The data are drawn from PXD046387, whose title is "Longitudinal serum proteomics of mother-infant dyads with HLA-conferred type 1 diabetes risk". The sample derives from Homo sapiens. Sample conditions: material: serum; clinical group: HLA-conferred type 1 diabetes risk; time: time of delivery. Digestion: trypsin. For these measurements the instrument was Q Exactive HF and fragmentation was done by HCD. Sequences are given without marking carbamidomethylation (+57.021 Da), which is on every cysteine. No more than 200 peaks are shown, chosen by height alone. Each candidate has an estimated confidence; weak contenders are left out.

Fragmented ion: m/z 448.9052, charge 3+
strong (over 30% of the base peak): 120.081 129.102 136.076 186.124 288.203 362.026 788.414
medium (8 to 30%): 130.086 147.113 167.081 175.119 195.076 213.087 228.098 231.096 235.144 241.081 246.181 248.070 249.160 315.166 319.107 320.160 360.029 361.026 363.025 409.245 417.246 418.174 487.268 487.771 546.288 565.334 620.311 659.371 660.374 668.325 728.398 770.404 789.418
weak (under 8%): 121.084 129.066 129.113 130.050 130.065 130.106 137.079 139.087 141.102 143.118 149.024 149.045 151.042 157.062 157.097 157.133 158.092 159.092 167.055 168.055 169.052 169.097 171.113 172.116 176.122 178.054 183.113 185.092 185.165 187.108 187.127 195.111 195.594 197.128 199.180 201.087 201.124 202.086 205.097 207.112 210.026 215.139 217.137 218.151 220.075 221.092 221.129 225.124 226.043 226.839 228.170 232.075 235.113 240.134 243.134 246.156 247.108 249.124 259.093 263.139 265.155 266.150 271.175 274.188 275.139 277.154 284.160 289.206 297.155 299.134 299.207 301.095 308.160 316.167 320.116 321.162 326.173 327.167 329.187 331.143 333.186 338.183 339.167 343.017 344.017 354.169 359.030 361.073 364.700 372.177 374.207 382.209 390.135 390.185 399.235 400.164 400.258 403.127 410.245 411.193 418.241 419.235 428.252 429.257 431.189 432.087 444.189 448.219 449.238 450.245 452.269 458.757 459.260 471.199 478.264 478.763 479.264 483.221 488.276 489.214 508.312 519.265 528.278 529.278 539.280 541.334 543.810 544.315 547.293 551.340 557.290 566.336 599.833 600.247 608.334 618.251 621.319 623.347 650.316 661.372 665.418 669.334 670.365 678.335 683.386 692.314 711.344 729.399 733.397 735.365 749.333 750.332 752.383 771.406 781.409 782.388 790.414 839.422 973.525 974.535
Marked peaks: 175.119 -> y1; 288.203 -> y2; 417.246 -> y3; 546.288 -> y4; 659.371 -> y5; 788.414 -> y6; 458.757 -> y7^2; 973.525 -> y8; 487.268 -> y8^2; 543.810 -> y9^2; 608.334 -> y10^2; 259.093 -> b2; 372.177 -> b3; 557.290 -> b5; 158.092 -> y1-17; 271.175 -> y2-17; 399.235 -> y3-18; 528.278 -> y4-18; 770.404 -> y6-18; 478.264 -> y8-18^2; 241.081 -> b2-18; 354.169 -> b3-18; 539.280 -> b5-18; 668.325 -> b6-18; 781.409 -> b7-18; 782.388 -> b7-17; 231.096 -> a2; 297.155 -> int(GKE-18); 299.207 -> int(IGK); 315.166 -> int(GKE); 428.252 -> int(EIGK); 129.113 -> imm(R); 176.122 -> y1+i; 289.206 -> y2+i; 316.167 -> int(GKE)+i; 429.257 -> int(EIGK)+i; 459.260 -> y7^2+i; 478.763 -> y8-18^2+i; 479.264 -> y8-18^2+2i; 487.771 -> y8^2+i; 488.276 -> y8^2+2i; 529.278 -> y4-18+i; 544.315 -> y9^2+i; 547.293 -> y4+i; 660.374 -> y5+i; 661.372 -> y5+2i; 669.334 -> b6-18+i; 771.406 -> y6-18+i; 789.418 -> y6+i; 790.414 -> y6+2i; 974.535 -> y8+i
Peptide matches:
1. EEIGKELEELR (99%)
PTMs: none
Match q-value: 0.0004
Protein match: Apolipoprotein A-IV (APOA4, P06727)
Location: 100-110
Order not shown by the fragments: none
Likely also present: SCAVAEYGVYVK (3+, m/z 449.22): 147.113 -> y1; 246.181 -> y2; 248.070 -> b2; 319.107 -> b3; 409.245 -> y3; 418.174 -> b4; 489.214 -> b5; 508.312 -> y4; 565.334 -> y5; 618.251 -> b6; 728.398 -> y6